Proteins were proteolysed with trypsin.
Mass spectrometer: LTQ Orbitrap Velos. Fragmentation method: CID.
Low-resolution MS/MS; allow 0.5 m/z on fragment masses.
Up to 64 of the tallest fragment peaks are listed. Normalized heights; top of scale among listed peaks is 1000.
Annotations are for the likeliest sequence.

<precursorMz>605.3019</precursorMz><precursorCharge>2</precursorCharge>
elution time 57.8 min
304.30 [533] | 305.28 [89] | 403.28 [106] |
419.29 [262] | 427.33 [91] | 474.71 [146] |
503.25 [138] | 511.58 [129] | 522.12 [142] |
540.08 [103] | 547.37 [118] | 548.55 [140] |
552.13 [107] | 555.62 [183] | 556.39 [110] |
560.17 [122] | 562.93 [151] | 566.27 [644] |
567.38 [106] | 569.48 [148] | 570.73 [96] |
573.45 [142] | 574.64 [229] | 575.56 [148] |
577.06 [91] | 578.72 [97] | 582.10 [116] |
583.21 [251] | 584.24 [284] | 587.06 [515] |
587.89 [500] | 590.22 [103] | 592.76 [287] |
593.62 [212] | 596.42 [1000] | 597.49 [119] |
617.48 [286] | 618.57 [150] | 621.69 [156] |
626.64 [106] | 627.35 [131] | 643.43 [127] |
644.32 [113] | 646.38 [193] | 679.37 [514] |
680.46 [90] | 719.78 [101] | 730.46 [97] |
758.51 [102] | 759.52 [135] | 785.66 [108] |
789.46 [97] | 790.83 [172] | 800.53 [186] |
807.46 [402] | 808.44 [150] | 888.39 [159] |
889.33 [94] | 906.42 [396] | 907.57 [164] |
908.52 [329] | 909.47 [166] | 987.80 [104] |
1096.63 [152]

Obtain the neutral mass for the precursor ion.
It comes to 1208.589 Da, via (m/z − 1.00728) × 2.

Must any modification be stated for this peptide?
No.

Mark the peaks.
596.42 [precursor-18^2+] | 566.27 [y4] | 304.30 [y2] | 679.37 [y5] | 807.46 [y6] | 906.42 [b8] | 908.52 [y7] | 419.29 [y3] | 909.47 [y7 iso1] | 907.57 [b8 iso1] | 888.39 [b8-18] | 1096.63 [y9] | 808.44 [y6 iso1] | 627.35 [b6-17] | 403.28 [b4] | 567.38 [y4 iso1] | 789.46 [y6-18] | 889.33 [b8-18 iso1] | 680.46 [y5 iso1]

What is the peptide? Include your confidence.
- IGMTQIFDER | 99%

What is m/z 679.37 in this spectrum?
At m/z 679.37: y5, corresponding to the last 5 residues (IFDER), charge 1+.

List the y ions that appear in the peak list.
y2, y3, y4, y5, y6, y7 and y9.

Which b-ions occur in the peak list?
b4 and b8.